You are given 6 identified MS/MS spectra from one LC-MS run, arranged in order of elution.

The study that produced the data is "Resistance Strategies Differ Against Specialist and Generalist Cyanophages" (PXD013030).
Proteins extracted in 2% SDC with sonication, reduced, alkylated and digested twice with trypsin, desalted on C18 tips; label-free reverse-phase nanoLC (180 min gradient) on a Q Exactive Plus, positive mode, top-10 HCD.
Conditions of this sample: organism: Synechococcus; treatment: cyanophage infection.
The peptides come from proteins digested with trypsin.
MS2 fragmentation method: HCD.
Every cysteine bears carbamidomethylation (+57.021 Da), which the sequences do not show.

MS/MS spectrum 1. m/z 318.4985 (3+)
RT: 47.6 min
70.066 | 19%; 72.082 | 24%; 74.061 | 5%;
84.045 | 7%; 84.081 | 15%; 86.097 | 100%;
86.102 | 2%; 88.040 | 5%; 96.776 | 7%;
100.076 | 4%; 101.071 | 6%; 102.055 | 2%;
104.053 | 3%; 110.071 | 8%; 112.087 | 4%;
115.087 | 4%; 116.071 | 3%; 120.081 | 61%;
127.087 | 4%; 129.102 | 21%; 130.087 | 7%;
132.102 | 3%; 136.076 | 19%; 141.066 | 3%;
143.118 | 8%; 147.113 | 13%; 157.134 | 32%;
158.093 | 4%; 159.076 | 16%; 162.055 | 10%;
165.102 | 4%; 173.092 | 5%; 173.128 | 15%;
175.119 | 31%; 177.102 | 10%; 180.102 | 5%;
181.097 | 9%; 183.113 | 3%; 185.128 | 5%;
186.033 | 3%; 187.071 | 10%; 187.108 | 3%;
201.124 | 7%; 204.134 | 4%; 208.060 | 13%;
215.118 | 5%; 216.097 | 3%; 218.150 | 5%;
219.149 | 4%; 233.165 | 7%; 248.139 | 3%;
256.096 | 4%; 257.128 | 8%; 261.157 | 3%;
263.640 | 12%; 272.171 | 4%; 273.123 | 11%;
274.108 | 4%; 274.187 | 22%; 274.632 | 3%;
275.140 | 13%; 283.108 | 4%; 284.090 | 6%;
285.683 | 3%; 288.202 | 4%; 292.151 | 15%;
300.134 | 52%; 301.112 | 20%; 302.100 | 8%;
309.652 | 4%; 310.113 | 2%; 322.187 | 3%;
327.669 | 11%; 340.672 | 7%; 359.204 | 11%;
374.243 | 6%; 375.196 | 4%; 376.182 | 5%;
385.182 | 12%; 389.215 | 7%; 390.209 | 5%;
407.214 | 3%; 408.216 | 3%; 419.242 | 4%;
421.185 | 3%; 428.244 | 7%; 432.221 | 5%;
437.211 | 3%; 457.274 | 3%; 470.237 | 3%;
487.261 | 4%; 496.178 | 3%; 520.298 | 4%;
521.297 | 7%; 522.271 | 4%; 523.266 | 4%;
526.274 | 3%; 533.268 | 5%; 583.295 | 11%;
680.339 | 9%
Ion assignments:
72.08 → imm V
86.10 → imm L/I
88.04 → imm D
110.07 → imm H
112.09 → imm R-NH3
157.13 → a_2
158.09 → y_1-NH3
175.12 → y_1
185.13 → b_2
263.64 → y_4++
274.19 → y_2
292.15 → y_5++
310.11 → internal GHD
327.67 → y_6++
376.18 → y_7-H2O++
385.18 → y_7++
389.22 → y_3
526.27 → y_4
583.30 → y_5
Suggested sequence: ALDAGHDVR (prob. 0.99)
Modifications: none; Precursor error: +1.1 ppm

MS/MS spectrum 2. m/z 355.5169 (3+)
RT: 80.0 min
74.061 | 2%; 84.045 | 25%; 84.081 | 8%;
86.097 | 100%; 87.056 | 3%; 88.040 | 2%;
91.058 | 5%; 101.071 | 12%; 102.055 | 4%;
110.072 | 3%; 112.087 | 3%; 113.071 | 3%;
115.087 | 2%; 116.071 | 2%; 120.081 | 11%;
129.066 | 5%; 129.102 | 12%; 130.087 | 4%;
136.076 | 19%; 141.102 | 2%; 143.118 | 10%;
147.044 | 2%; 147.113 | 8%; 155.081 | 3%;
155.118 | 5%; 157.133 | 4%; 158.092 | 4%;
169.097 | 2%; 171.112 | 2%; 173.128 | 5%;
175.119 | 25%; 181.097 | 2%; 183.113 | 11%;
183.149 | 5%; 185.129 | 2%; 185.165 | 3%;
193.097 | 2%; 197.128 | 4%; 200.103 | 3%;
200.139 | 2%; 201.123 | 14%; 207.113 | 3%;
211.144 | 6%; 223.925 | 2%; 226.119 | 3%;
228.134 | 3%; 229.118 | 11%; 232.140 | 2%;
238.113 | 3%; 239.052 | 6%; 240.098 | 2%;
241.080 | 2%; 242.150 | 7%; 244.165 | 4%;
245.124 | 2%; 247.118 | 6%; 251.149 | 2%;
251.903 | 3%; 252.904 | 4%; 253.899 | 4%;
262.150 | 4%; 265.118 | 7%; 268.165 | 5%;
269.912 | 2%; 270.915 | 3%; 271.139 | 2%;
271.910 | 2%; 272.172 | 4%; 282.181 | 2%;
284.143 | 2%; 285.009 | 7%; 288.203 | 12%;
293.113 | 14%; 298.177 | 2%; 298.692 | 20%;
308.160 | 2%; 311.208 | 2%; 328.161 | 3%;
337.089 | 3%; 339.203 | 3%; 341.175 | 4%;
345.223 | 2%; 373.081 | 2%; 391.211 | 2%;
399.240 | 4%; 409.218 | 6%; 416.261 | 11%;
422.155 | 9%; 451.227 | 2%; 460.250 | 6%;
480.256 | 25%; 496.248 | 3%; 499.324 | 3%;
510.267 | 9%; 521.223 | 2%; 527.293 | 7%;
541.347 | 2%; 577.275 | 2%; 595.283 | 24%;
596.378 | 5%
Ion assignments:
84.05 → imm E-H2O
86.10 → imm L/I
101.07 → imm Q
102.06 → imm E
112.09 → imm R-NH3
136.08 → imm Y
158.09 → y_1-NH3
175.12 → y_1
265.12 → a_2
288.20 → y_2
293.11 → b_2
416.26 → y_3
422.16 → b_3
521.22 → b_4
527.29 → y_4-NH3
Suggested sequence: YEEVQQLR (prob. 0.99)
Modifications: none; Precursor error: -0.9 ppm

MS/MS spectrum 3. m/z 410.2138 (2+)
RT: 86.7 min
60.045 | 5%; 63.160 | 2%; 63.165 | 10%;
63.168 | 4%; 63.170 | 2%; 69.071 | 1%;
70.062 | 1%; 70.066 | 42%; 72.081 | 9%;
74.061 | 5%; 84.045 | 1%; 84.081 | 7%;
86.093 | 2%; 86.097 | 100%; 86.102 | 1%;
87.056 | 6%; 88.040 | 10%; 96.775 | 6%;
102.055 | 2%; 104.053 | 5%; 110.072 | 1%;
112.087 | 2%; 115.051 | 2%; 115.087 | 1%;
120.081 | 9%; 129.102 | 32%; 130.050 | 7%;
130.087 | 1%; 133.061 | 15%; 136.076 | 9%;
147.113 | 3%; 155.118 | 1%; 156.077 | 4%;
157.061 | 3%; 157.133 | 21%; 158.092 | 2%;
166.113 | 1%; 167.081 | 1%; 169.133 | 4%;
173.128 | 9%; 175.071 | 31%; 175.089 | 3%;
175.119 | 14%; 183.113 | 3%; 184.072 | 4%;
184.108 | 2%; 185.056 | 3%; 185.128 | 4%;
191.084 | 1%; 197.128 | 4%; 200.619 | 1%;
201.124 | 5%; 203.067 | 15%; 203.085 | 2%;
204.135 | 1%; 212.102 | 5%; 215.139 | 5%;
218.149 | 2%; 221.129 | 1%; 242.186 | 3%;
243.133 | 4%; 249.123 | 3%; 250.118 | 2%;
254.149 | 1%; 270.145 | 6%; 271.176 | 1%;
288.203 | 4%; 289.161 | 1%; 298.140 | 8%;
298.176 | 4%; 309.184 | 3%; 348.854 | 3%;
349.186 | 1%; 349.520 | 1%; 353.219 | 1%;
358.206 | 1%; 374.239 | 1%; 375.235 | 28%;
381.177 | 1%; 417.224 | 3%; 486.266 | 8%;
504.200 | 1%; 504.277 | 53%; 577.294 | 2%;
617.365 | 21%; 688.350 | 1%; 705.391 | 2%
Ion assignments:
60.05 → imm S
84.05 → imm E-H2O
86.10 → imm L/I
88.04 → a_1
102.06 → imm E
112.09 → imm R-NH3
158.09 → y_1-NH3
173.13 → internal SL-CO
175.07 → a_2
175.12 → y_1
183.11 → internal SL-H2O
185.06 → b_2-H2O
201.12 → internal SL
203.07 → b_2
215.14 → internal LE-CO
243.13 → internal LE
271.18 → y_2-NH3
288.20 → y_2
298.14 → b_3-H2O
309.18 → y_5++
358.21 → y_3-NH3
375.24 → y_3
486.27 → y_4-H2O
504.28 → y_4
617.37 → y_5
Suggested sequence: DSLESLR (prob. 0.95)
Modifications: none; Precursor error: -0.4 ppm

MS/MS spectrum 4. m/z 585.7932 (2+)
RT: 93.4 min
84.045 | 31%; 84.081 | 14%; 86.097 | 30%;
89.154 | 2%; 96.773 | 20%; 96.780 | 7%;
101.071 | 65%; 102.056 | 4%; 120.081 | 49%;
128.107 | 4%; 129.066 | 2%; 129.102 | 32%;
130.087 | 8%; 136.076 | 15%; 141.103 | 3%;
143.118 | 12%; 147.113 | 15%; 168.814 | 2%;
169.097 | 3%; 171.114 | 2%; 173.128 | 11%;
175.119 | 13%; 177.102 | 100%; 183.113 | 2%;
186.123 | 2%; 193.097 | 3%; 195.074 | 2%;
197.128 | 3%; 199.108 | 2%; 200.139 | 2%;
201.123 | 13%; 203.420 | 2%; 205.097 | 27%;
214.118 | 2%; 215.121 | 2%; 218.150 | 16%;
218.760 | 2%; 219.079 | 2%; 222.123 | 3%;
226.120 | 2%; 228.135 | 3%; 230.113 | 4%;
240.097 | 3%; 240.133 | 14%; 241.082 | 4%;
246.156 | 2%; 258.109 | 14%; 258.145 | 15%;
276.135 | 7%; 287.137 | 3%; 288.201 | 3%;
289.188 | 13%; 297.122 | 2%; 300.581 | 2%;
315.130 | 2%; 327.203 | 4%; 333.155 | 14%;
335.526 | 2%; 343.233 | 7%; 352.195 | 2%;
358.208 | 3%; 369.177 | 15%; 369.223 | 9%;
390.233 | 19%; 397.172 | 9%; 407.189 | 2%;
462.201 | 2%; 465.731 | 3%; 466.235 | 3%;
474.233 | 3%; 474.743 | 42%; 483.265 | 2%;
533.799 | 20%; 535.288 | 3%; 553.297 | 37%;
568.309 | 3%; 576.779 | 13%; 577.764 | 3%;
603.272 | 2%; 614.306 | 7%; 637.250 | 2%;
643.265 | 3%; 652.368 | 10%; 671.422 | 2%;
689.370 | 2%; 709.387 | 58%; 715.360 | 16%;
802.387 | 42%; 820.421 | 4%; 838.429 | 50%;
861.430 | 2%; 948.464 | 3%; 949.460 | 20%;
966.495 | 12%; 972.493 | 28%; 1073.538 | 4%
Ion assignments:
84.05 → imm E-H2O
84.08 → imm K-NH3
101.07 → imm Q
102.06 → imm E
120.08 → imm F
129.10 → y_1-H2O
130.09 → y_1-NH3
136.08 → imm Y
147.11 → y_1
177.10 → a_2
200.14 → y_2-H2O
201.12 → y_2-NH3
205.10 → b_2
218.15 → y_2
230.11 → internal QE-CO
240.10 → internal QE-H2O
258.11 → internal QE
276.14 → internal FQ
289.19 → y_3
297.12 → internal QEG-H2O
315.13 → internal QEG
333.16 → b_3
390.23 → y_4
462.20 → b_4
474.74 → y_9-H2O++
535.29 → y_5-H2O
553.30 → y_5
652.37 → y_6
709.39 → y_7
820.42 → y_8-H2O
838.43 → y_8
949.46 → y_9-NH3
966.50 → y_9
Suggested sequence: GFQEGVYTAAK (prob. 0.99)
Modifications: none; Precursor error: +0.1 ppm

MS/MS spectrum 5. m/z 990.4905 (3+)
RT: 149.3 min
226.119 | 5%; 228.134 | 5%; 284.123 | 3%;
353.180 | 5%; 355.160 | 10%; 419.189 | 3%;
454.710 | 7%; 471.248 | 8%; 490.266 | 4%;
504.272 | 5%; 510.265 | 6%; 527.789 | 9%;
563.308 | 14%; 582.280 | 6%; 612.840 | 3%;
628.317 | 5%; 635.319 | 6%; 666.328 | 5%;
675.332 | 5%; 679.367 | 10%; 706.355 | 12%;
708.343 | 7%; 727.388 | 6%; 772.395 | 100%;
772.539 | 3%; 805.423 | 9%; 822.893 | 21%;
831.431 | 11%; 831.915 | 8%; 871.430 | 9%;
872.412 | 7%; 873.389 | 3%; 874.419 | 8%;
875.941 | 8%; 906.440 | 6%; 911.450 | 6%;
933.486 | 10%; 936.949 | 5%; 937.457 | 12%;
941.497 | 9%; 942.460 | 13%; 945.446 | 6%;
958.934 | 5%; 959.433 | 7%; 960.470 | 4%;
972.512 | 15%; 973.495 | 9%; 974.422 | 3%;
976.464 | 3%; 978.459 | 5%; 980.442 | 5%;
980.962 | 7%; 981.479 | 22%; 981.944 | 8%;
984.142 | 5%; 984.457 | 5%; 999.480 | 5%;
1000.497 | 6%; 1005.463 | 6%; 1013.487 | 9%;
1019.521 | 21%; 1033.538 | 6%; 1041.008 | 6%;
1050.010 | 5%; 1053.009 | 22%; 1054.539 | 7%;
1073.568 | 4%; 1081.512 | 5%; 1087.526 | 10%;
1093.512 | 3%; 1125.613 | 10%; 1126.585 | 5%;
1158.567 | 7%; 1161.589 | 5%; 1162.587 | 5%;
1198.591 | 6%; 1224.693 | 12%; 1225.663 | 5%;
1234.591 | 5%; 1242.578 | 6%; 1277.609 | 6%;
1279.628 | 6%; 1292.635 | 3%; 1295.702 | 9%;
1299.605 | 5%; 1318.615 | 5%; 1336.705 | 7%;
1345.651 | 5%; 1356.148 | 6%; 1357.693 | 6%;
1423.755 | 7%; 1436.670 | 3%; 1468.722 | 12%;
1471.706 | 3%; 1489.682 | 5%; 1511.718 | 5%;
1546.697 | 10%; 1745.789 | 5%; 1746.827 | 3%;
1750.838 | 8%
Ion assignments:
226.12 → internal PGA
228.13 → internal GAV
471.25 → b_9++
490.27 → y_4
527.79 → b_10++
563.31 → b_11++
612.84 → b_12++
628.32 → b_6
675.33 → y_6
727.39 → b_7
772.40 → y_7
873.39 → y_17++
906.44 → b_18++
941.50 → b_9
972.51 → y_9
999.48 → b_20++
1041.01 → b_21-H2O++
1050.01 → b_21++
1087.53 → y_10
1125.61 → b_11
1158.57 → y_11
1162.59 → y_23-H2O++
1224.69 → b_12
1295.70 → b_13
1318.62 → y_12
1423.76 → b_14
1489.68 → y_14
1546.70 → y_15
1745.79 → y_17
Suggested sequence: M[Oxidation]RPGAVVVDLAVAQGGNCADTVPGQTVDR (prob. 0.98)
Modifications: oxidation on M1; Precursor error: +0.1 ppm

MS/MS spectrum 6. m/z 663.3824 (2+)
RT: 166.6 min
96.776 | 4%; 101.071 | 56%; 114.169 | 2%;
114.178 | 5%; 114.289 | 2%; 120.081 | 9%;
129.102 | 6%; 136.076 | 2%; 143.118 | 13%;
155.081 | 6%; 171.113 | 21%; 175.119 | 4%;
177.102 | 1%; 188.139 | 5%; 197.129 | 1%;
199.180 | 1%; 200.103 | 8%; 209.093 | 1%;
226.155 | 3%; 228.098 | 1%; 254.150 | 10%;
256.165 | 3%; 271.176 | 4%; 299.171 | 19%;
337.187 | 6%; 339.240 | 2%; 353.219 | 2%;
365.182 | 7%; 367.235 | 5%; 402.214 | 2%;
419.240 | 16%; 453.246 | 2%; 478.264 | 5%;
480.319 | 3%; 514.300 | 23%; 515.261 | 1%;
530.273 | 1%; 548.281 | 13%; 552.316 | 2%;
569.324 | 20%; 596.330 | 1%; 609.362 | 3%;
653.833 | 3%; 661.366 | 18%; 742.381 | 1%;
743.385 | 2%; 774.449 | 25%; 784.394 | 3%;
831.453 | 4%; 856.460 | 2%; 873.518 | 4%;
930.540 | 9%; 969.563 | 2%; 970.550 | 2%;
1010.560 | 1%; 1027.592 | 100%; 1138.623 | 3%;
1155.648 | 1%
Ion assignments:
101.07 → imm Q
120.08 → imm F
143.12 → a_2
155.08 → internal PG
171.11 → b_2
175.12 → y_1
200.10 → internal AQ
254.15 → internal PGV
271.18 → a_3
299.17 → b_3
367.24 → internal PGVL
402.21 → y_3-NH3
419.24 → y_3
453.25 → b_5
480.32 → internal PGVLL
514.30 → y_9++
530.27 → y_4-H2O
548.28 → y_4
552.32 → b_6
569.32 → y_10-H2O++
609.36 → internal PGVLLE
661.37 → y_5
774.45 → y_6
873.52 → y_7
930.54 → y_8
1010.56 → y_9-NH3
1027.59 → y_9
1138.62 → y_10-NH3
1155.65 → y_10
Suggested sequence: VAQPGVLLEPFR (prob. 0.99)
Modifications: none; Precursor error: -0.1 ppm